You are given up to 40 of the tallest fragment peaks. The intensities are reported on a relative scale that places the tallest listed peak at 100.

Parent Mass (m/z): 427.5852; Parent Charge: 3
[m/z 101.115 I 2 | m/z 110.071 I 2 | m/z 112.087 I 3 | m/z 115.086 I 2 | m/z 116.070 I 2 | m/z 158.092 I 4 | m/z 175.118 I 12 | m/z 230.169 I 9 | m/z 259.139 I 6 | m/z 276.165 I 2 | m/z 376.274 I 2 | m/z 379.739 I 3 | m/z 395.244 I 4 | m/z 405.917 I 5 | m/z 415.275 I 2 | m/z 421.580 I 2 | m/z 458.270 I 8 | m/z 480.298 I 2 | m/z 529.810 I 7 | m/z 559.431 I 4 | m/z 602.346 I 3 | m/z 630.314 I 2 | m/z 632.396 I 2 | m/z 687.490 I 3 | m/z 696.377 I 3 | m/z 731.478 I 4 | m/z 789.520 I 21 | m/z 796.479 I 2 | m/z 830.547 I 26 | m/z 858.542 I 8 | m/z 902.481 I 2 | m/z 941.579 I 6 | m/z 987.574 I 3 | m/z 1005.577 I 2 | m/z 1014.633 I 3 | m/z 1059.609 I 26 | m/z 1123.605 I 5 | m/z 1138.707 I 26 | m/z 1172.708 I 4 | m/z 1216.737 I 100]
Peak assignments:
112.087	R-NH3 immonium
158.092	y1-NH3
175.118	y1
230.169	intact tag
259.139	y2-NH3
276.165	y2
421.580	parent-H2O^3
458.270	y4-CH4SO
559.431	a1
731.478	a3
830.547	a4
858.542	b4
941.579	b5-CH4SO
987.574	b5-H2O
1005.577	b5
Sequence: [TMT6plex]-K[TMT6plex]GDVM[Oxidation]TR 90%
Mods: a TMT 6/10/11-plex tag on the N-terminus, a TMT 6/10/11-plex tag on K1 and oxidation on M5; Molecular formula: C48[13C]8H99N13[15N]2O16S; Theoretical neutral mass: 1279.7324 Da; Error: +1.1 ppm; Matched intensity: 30%; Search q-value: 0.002; Source protein: Sorting nexin (NEMVEDRAFT_v1g161158, A7RP73); Residues: 218-224; Species: Nematostella vectensis; Observed mass: 1279.734 Da; Residues whose order the peaks leave open: K1-V4

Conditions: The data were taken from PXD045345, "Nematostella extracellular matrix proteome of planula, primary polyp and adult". Species of origin: Nematostella vectensis. Sample conditions: material: decellularized mesoglea (extracellular matrix). The peptides result from digestion with trypsin. The peptides were measured on Q Exactive.